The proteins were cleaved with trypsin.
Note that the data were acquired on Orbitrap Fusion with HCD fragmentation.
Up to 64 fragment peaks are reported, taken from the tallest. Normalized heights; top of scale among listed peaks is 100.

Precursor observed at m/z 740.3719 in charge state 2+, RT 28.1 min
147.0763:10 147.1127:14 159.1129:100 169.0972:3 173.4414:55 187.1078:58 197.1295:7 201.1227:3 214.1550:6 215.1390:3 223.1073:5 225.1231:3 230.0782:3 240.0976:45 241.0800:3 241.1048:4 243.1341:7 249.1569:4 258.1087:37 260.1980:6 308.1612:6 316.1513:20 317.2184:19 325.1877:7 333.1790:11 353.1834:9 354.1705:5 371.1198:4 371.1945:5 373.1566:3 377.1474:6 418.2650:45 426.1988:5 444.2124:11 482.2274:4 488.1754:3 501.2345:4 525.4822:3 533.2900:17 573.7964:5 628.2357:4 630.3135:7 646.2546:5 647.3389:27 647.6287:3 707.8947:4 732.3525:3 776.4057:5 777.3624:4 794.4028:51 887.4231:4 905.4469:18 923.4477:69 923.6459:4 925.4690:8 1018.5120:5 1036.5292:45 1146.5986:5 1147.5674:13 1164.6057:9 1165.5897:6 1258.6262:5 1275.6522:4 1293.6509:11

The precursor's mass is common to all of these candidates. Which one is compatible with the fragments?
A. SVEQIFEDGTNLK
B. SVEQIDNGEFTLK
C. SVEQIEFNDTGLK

Select C (SVEQIEFNDTGLK).

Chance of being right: 99%
Peak annotations:
147.1127: y1
260.1980: y2
317.2184: y3
418.2650: y4
533.2900: y5
647.3389: y6
794.4028: y7
923.4477: y8
1036.5292: y9
1164.6057: y10
1293.6509: y11
187.1078: b2
316.1513: b3
444.2124: b4
630.3135: y6-NH3
776.4057: y7-H2O
905.4469: y8-H2O
1018.5120: y9-H2O
1146.5986: y10-H2O
1147.5674: y10-NH3
573.7964: y10-H2O++
169.0972: b2-H2O
426.1988: b4-H2O
159.1129: a2
215.1390: int. IE-CO
225.1231: int. IE-H2O
230.0782: int. ND
240.0976: int. EQ-H2O
243.1341: int. IE
258.1087: int. EQ
353.1834: int. EQI-H2O
371.1945: int. EQI
377.1474: int. FND